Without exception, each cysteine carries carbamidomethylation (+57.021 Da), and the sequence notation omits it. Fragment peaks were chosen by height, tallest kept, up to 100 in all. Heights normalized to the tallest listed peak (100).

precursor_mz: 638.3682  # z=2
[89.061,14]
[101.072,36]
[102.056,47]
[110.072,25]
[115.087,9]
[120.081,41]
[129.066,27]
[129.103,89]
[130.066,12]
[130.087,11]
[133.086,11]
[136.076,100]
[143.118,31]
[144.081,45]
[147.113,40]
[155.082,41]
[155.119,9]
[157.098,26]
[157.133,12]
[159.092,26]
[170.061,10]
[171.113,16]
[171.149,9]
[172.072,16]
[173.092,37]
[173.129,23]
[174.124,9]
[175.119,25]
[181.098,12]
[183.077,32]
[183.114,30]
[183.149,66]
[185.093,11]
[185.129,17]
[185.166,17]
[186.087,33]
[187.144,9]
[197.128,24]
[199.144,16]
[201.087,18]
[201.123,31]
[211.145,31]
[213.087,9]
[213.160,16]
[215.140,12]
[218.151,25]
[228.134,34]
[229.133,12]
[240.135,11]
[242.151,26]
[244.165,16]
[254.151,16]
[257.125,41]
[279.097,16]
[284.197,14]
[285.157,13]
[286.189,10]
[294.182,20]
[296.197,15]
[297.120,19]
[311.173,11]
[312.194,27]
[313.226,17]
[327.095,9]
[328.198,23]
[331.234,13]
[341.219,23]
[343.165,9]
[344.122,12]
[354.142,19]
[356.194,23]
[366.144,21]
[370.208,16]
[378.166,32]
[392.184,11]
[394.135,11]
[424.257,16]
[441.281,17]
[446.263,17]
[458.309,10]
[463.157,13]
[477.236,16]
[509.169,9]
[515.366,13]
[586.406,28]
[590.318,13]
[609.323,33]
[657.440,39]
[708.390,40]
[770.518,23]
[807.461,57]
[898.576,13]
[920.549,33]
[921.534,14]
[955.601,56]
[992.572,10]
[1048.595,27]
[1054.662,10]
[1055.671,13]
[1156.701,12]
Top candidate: GAVGALVVYDIAK
ID confidence: almost certain
Alternative assignments: none
Mass error: -1.2 ppm
Matched intensity: 36%
Protein: Ras-related protein Rab-11A (RRG08_036270, A0AAE0YXQ6)
Position in protein: 83-95
Organism: Elysia crispata
Precursor neutral mass: 1274.722 Da
Residues the ladder does not order: G1-A2
Peak identities: a2 at 101.072, b2 at 129.066, y1-H2O at 129.103, y1-NH3 at 130.087, imm Y at 136.076, y1 at 147.113, y2-NH3 at 201.123, y2 at 218.151, b3 at 228.134, int GAL at 242.151, int ALV at 284.197, b4 at 285.157, y3-H2O at 313.226, a5 at 328.198, y3 at 331.234, int VGAL at 341.219, b5 at 356.194, int VYD at 378.166, int YDI at 392.184, y4 at 446.263, int VVYD at 477.236, y5 at 609.323, y6 at 708.390, y7 at 807.461, y8 at 920.549, y10 at 1048.595

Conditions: Taxon: Elysia crispata. Sample conditions: material: mucus; time: adult. Digestion of the proteins employed trypsin. MS instrument: Q Exactive | fragmentation: HCD.